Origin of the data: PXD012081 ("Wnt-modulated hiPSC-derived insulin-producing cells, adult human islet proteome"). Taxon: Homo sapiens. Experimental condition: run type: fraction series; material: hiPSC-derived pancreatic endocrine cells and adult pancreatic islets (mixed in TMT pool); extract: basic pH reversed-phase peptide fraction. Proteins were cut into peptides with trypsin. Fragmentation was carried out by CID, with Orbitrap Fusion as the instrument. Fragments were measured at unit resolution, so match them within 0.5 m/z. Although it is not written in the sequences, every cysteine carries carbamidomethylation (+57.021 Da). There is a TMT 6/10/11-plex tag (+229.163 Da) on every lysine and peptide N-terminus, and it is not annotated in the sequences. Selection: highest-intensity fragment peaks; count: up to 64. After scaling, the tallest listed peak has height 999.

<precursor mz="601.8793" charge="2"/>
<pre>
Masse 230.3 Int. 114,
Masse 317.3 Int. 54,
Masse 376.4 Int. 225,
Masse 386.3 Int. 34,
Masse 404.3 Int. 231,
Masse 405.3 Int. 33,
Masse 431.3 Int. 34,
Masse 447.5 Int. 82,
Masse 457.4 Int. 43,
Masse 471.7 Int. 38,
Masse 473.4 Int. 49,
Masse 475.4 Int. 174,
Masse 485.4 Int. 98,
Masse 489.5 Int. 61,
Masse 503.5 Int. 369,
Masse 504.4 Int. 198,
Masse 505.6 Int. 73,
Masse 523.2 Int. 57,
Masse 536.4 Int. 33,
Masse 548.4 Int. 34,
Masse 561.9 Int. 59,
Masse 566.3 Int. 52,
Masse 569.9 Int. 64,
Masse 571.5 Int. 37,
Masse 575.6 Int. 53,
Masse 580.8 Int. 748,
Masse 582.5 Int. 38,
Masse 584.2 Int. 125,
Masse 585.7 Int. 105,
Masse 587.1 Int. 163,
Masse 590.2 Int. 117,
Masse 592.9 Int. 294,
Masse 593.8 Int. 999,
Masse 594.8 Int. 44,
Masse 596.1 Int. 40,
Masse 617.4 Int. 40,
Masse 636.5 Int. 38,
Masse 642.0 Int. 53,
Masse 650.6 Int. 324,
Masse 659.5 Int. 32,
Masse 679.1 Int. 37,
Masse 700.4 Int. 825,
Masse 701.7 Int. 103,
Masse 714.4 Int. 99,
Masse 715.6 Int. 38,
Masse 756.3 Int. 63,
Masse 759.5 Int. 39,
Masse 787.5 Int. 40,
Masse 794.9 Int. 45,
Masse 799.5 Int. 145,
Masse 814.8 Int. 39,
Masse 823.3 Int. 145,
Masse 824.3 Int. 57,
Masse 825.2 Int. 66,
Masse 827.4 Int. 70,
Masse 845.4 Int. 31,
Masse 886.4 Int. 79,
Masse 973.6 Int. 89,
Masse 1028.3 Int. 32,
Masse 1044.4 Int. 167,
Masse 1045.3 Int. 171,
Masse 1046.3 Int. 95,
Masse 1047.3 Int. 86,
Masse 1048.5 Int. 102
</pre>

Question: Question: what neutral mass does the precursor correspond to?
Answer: 1201.744 Da, i.e. (m/z − 1.00728) × 2.

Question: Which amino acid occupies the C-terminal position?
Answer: Lysine (K).

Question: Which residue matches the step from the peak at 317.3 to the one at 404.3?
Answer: Taking the difference yields 87.0, in agreement with serine (S), residue mass 87.0.

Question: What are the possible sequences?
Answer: SSVPNLK 85%; else SSVPNIK 10%
These differ only by I and L, which have the same mass.

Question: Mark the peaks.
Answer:
ion	m/z
b1	317.3
y1	376.4
b2-H2O	386.3
b2	404.3
b2 13C	405.3
a3	475.4
b3-H2O	485.4
y2	489.5
b3	503.5
b4-H2O	582.5
precursor-H2O(2+)	592.9
precursor-NH3(2+)	593.8
y4	700.4
b5	714.4
b5 13C	715.6
y5	799.5

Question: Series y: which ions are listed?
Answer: y1, y2, y4 and y5.

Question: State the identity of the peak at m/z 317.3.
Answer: m/z 317.3 corresponds to b1, i.e. the first residue (S), charge 1+.

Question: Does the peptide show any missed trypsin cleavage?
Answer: Missed cleavages: none.